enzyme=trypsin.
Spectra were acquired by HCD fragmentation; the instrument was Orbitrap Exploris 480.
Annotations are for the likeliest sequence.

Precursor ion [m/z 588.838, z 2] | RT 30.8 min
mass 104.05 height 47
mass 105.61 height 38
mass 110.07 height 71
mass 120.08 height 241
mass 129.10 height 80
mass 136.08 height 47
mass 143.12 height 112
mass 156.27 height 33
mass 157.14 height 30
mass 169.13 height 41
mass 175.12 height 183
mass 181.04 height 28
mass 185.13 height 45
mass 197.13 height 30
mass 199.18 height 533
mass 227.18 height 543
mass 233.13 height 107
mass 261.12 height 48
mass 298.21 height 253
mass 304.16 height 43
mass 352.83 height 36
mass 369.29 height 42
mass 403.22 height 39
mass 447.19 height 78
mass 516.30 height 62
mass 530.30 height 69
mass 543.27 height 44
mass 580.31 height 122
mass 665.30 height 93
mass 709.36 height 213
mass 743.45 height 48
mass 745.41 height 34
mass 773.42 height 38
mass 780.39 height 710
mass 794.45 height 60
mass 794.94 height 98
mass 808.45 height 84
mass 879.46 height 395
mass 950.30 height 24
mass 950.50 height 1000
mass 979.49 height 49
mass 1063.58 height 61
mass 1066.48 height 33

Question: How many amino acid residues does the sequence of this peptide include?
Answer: The peptide is 10 residues long.

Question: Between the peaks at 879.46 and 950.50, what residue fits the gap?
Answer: A residue mass of 71.04, that of alanine (A), matches the observed gap of 71.04.

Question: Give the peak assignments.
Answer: y1 +R at 175.12, y2 +E at 304.16, y4 +YI at 580.31, y5 +E at 709.36, y6 +A at 780.39, y7 +V at 879.46, y8 +A at 950.50, y9 +L at 1063.58, b2 +LL at 227.18, b3 +A at 298.21, a2 at 199.18, int. LA-CO at 157.14, int. LA at 185.13, Y immonium at 136.08

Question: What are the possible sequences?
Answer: {"LLAVAEYIER": "99%"}

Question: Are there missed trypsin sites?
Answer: Zero.

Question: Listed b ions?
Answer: b2 and b3.